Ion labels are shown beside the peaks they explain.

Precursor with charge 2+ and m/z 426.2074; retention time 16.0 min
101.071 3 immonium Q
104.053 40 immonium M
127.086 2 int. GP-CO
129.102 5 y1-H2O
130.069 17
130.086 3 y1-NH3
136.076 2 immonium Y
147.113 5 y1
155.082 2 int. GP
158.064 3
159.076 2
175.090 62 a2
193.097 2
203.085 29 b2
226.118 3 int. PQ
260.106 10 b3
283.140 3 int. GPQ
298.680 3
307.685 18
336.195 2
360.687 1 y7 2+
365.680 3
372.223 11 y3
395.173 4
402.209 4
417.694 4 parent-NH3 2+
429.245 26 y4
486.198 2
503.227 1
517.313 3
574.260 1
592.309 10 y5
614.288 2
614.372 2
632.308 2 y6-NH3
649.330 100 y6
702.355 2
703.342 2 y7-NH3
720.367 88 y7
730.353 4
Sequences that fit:
  MAGYGPQK (prob. 99%)
Molecular formula: C37H58N10O11S
Theoretical neutral mass: 850.4007 Da
Precursor error: -0.6 ppm
Backbone bonds with an ion: 6 of 7
Neutral mass: 850.400 Da
Stretches of unproven order: P6-Q7

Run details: Dissociation method: HCD. No biological sample was used; the peptides were synthesised.